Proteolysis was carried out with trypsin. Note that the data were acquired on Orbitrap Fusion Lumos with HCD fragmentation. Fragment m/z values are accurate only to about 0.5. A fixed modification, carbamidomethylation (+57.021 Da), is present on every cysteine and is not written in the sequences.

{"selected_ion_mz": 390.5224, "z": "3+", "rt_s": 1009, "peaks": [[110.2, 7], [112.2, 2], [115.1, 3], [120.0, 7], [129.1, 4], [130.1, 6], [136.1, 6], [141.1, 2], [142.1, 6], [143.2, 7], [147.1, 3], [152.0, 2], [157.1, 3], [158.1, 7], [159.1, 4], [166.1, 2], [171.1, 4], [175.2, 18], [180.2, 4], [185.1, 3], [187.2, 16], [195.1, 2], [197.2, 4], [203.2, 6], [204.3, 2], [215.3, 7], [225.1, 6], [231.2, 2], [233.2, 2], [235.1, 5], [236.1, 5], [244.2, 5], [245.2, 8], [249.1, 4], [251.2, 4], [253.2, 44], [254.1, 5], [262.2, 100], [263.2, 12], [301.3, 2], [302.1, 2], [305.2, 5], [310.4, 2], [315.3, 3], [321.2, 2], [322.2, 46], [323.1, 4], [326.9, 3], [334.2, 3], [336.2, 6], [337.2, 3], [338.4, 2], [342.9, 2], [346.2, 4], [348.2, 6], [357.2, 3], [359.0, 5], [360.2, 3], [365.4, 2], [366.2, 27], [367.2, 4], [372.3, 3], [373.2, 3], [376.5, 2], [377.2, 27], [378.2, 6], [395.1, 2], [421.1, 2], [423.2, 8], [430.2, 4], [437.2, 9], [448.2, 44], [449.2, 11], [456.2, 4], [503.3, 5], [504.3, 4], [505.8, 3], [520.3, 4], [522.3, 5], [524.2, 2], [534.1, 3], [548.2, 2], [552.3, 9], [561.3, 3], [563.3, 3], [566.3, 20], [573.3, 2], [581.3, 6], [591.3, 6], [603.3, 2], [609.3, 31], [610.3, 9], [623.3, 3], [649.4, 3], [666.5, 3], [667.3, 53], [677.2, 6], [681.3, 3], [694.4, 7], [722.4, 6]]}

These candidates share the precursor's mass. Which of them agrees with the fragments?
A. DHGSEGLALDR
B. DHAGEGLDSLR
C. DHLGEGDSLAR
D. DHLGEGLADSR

Option D: DHLGEGLADSR.

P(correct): 0.99
Assigned peaks: imm H (110.2), y1 (175.2), y2-NH3 (245.2), b2 (253.2), y2 (262.2), b3 (366.2), b3 iso1 (367.2), y3 (377.2), y3 iso1 (378.2), b4 (423.2), y4 (448.2), y4 iso1 (449.2), b5 (552.3), y5 (561.3), b6 (609.3), b6 iso1 (610.3), b7 (722.4)